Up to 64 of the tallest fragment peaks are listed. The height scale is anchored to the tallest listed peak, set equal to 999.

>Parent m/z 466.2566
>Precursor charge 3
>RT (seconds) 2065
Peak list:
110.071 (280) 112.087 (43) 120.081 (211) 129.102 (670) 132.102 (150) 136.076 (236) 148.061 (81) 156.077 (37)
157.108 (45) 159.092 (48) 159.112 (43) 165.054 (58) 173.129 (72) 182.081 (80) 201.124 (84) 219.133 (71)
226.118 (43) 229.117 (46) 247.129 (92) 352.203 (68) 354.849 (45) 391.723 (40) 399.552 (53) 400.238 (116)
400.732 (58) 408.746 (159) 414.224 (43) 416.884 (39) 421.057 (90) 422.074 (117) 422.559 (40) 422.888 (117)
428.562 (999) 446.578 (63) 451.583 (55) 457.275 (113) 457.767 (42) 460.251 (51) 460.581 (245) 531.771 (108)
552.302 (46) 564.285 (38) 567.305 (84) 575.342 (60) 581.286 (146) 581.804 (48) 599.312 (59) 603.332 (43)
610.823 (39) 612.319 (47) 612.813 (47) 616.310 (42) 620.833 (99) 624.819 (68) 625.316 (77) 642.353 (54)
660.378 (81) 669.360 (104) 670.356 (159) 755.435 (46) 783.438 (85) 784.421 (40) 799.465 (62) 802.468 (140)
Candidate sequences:
* RHTADRWRVSL [confident, 99%]
PTMs: none
Chemical formula: C60H97N23O16
Monoisotopic mass: 1395.7484 Da
Mass error: -0.3 ppm
Intensity explained: 32%
Bonds covered: 6 of 10
From protein: Heat shock protein beta-1 (HSPB1, P04792)
Protein positions: 89-99
Measured neutral mass: 1395.748 Da
Residues whose order the peaks leave open: T3-D5, W7-V9
Annotation: 110.071 immonium H | 112.087 immonium R-NH3 | 132.102 y1 | 159.092 immonium W | 201.124 y2-H2O | 219.133 y2 | 400.238 y6-NH3++ | 408.746 y6++ | 414.224 y10+++ | 457.275 y4-NH3 | 460.251 parent-H2O+++ | 460.581 parent-NH3+++ | 531.771 b8-NH3++ | 552.302 y9++ | 581.286 b5 | 612.319 y10-NH3++ | 620.833 y10++ | 624.819 b10-NH3++ | 625.316 b10-NH3++ isotope | 660.378 y5 | 799.465 y6-NH3

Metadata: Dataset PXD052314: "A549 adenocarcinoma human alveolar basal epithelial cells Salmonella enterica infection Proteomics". Species in the dataset: Escherichia coli and Homo sapiens. Sample conditions: strain: A549; material: cells. Protease: none. MS2 spectra: HCD, acquired on Orbitrap Exploris 480.